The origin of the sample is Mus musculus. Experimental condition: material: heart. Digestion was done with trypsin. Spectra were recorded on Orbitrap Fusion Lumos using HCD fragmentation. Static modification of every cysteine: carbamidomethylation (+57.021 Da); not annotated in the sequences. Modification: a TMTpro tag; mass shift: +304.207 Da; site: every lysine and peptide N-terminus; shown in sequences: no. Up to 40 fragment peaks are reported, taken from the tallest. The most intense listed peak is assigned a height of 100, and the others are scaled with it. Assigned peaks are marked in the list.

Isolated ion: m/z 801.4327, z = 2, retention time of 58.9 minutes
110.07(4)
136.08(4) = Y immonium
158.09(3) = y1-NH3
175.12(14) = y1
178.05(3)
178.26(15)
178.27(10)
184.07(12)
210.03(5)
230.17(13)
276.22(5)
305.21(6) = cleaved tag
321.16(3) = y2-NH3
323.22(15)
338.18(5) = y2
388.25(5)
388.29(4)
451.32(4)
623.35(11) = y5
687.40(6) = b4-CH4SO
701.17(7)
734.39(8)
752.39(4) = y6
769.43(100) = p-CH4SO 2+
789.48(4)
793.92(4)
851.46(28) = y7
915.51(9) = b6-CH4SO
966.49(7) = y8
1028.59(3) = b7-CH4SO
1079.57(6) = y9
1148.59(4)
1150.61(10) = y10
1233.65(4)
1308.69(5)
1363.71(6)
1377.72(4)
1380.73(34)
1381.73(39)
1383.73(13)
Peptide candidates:
  M(+15.99)ALDVEIATYR (very high, 99%)
Molecular formula: C64[13C]7H117N15[15N]2O22S | Intensity explained: 49% | Cleavages seen: 8 of 10 | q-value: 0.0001 | Organism: Mus musculus | Order taken from the database: I7-T9